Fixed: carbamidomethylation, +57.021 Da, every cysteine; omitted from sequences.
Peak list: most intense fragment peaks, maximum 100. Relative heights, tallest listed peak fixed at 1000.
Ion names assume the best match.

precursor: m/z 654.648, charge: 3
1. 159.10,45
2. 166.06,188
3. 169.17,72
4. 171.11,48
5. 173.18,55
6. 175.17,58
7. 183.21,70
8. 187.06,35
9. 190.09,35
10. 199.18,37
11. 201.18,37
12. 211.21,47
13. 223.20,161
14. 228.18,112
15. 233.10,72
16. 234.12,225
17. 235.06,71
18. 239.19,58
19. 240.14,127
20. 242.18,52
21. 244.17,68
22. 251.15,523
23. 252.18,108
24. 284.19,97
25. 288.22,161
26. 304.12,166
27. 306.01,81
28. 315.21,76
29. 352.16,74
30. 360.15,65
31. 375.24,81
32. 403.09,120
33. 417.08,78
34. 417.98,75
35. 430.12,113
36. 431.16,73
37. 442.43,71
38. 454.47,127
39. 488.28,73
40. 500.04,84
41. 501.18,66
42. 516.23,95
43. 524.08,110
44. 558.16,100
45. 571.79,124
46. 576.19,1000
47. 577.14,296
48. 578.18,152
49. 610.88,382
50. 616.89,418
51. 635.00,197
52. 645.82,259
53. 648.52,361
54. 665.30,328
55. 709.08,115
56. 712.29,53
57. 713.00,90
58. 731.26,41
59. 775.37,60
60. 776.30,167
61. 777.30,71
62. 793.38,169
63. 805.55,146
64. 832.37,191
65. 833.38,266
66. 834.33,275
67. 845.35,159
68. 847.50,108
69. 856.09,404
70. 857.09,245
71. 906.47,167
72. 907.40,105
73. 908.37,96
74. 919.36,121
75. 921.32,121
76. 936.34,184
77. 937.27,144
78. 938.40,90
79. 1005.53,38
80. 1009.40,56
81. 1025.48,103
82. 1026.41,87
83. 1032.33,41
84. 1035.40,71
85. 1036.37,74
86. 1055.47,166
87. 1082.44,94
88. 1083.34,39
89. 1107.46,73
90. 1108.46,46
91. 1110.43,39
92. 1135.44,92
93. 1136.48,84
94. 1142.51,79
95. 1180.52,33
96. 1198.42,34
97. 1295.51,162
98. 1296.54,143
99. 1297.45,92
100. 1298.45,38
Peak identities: 240.14 -> y4++; 576.19 -> y5 +P; 776.30 -> y7 +TV; 936.34 -> y8 +C; 1035.40 -> y9 +V; 1198.42 -> y10 +Y; 1295.51 -> y11 +P; 712.29 -> y12++ +K; 805.55 -> y14++ +GE; 856.09 -> y15++ +T; 616.89 -> y16+++ +H; 251.15 -> b2 +IH; 352.16 -> b3 +T; 1025.48 -> b9; 244.17 -> y2-H2O; 558.16 -> y5-H2O; 919.36 -> y8-NH3; 233.10 -> b2-H2O; 635.00 -> b11-H2O++; 223.20 -> a2; 577.14 -> y5 iso1; 777.30 -> y7 iso1; 1296.54 -> y11 iso1
What it could be:
- IHTGEKPYVCTVPGCDK with an M+1 precursor (0.99)
Modifications: only the fixed ones
Molecular formula: C84H133N23O27S2
Calculated monoisotopic mass: 1959.9183 Da
Matched intensity: 36%
Organism: Homo sapiens

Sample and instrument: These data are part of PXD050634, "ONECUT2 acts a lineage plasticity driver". Source organism: Homo sapiens. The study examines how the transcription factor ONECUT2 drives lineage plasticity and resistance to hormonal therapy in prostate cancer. Experimental condition: treatment: Myc-Trap pull-down (bait ONECUT2-myc); extract: Myc-Trap immunoprecipitate, in-gel tryptic digest. The digest was prepared with trypsin. For these measurements the instrument was Orbitrap Fusion Lumos. MS2 resolution: low (0.5 m/z tolerance).